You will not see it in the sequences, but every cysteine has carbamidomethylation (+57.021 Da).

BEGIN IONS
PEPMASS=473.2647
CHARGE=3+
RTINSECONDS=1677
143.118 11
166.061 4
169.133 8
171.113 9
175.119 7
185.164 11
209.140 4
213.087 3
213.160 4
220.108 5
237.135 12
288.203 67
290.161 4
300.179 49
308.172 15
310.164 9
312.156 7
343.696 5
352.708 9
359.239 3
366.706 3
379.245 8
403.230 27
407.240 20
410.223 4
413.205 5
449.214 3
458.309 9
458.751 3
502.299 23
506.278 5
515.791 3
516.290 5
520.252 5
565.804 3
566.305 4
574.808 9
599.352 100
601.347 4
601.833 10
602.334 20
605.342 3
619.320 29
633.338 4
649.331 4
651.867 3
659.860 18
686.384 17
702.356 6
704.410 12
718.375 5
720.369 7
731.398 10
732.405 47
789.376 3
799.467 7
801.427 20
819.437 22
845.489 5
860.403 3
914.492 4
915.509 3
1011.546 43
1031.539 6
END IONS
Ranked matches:
1. VAVHPDISPVDLR | 99%
Mods: none | Molecular formula: C63H104N18O19 | Share of listed intensity explained: 78% | Backbone bonds with an ion: 12 of 12 | Protein match: AAA ATPase forming ring-shaped complexes (mpa, A0A0D8FXC0) | Taxon: Ferrimicrobium acidiphilum | Order not fixed by the main ion series: none
Labelled peaks: 143.118 = a2; 171.113 = b2; 175.119 = y1; 209.140 = int. VH-CO; 213.087 = int. PD; 237.135 = int. VH; 288.203 = y2; 300.179 = y5++; 308.172 = int. AVH; 310.164 = b6++; 312.156 = int. PVD; 343.696 = y6++; 366.706 = b7++; 379.245 = a4; 403.230 = y3; 407.240 = b4; 410.223 = b8++; 413.205 = int. PDIS; 449.214 = int. VHPD; 458.751 = b9++; 502.299 = y4; 506.278 = y9++; 574.808 = y10++; 599.352 = y5; 619.320 = b6; 659.860 = y12++; 686.384 = y6; 704.410 = a7; 732.405 = b7; 799.467 = y7; 801.427 = b8-H2O; 819.437 = b8; 914.492 = y8; 1011.546 = y9

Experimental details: Organism of origin: Ferrimicrobium acidiphilum DSM 19497. Experimental condition: strain: DSM 19497; material: cells. Peptides were generated by digestion with trypsin. The measurements used Orbitrap Fusion as the mass spectrometer and HCD for fragmentation.